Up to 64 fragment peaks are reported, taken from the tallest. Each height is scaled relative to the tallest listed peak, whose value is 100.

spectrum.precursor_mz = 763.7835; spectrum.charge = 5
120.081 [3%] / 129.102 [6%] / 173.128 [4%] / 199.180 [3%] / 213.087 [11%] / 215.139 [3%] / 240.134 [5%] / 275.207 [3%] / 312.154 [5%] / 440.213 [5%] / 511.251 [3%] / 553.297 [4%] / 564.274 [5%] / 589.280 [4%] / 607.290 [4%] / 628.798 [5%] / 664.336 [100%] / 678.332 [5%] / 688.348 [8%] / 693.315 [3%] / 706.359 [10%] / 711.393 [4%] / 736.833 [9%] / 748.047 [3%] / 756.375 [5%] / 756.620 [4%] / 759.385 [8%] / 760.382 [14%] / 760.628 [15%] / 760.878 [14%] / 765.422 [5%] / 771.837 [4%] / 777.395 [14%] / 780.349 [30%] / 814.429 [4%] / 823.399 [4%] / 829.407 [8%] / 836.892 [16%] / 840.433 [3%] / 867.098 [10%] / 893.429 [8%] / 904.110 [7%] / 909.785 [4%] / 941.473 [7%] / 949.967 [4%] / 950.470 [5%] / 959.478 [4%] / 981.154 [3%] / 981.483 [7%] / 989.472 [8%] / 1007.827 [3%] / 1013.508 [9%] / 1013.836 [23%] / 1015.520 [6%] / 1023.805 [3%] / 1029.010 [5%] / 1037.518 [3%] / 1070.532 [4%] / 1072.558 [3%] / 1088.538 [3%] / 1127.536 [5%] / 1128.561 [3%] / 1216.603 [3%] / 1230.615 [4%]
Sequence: EKFAMVAPDVQIEDGKGTILISSEEGETEANNHKK
Match probability: 99%
Modified residues: none
Elemental formula: C163H264N44O59S
Error: +2.1 ppm
Source protein: SUMO-activating enzyme subunit 2 (UBA2, Q9UBT2)
Position in protein: 471-505
Fragment matches:
ion	m/z
y14++	780.349
y28+++ 13C	1013.836
y15++	836.892
precursor-NH3^5	760.382
b7	777.395
int. PD	213.087
b6	706.359
y24+++	867.098
y28+++	1013.508
y13++	736.833
b6-H2O	688.348
y23+++	829.407
b7-H2O	759.385
y16++	893.429
b9	989.472
y27+++ 13C	981.483
y8	941.473
y1-H2O	129.102
b19++	1015.520
y10	1127.536
int. PDVQ	440.213
y19++	1029.010
y11++	628.798
b2-H2O	240.134
y10++	564.274
int. PDV	312.154
b18-NH3++	950.470
b5	607.290
y25+++	909.785
y6	711.393
y7-NH3	823.399
y14-NH3++	771.837
y9	1070.532
int. PDVQI	553.297
b5-H2O	589.280
y17++	949.967
int. TI	215.139
y27+++	981.154
y7	840.433
immonium F	120.081
b10	1088.538
y2	275.207
y12++	693.315
y21+++	748.047
b11	1216.603

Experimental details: The sample is from Homo sapiens. The proteins underwent trypsin digestion. Peptides were fragmented with HCD.